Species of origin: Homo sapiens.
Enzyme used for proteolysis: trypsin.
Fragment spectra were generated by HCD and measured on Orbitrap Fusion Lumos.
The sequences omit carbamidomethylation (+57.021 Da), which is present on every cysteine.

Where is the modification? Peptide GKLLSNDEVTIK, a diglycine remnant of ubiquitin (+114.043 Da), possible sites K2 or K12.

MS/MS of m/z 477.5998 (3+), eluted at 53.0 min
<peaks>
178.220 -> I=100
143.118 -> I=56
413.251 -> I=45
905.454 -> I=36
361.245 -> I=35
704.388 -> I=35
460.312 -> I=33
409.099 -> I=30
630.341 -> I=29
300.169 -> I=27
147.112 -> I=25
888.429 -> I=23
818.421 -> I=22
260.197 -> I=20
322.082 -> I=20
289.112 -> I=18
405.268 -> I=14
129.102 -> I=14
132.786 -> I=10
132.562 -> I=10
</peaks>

The ion evidence from y3 at 361.245, b3 at 413.251 and y8 at 905.454 matches a modified K2 and not a modification on K12. The modification is placed on K2, which gives GK[GG]LLSNDEVTIK.

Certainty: secure
Interpreted peaks: b3 = 413.251 | y8 = 905.454 | y3 = 361.245 | y6 = 704.388 | y4 = 460.312 | b2 = 300.169 | y1 = 147.112 | y8-NH3 = 888.429 | y7 = 818.421 | y2 = 260.197 | y1-H2O = 129.102